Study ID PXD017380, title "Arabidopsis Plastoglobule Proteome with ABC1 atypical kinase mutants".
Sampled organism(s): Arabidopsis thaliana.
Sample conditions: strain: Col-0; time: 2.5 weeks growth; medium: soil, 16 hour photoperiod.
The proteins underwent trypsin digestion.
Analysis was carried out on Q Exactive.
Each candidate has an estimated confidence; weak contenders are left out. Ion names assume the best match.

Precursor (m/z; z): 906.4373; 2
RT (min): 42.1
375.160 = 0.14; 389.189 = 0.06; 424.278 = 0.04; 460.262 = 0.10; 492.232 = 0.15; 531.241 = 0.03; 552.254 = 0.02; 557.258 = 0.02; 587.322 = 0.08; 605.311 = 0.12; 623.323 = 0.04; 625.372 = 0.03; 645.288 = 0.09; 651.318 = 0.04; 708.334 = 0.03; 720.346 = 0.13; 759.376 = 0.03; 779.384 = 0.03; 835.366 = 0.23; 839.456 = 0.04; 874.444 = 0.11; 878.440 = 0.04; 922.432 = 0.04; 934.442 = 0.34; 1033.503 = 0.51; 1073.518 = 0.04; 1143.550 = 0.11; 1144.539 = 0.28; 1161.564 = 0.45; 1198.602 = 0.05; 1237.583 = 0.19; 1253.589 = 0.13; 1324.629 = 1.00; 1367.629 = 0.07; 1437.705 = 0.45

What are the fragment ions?
492.232 = y4+, 587.322 = b6-CH4SO+, 605.311 = y5+, 623.323 = a6+, 651.318 = b6+, 720.346 = y6+, 779.384 = b7+, 835.366 = y7+, 874.444 = parent-CH4SO++, 878.440 = b8+, 934.442 = y8+, 1033.503 = y9+, 1143.550 = y10-H2O+, 1144.539 = y10-NH3+, 1161.564 = y10+, 1324.629 = y11+, 1437.705 = y12+

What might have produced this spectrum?
AVGM(+15.99)LYQVVDDITEDK
Confidence: strong

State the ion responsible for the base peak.
The annotation at m/z 1324.629 is y11+, which stands for the last 11 residues (YQVVDDITEDK), charge 1+.

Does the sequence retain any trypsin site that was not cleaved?
The peptide contains none.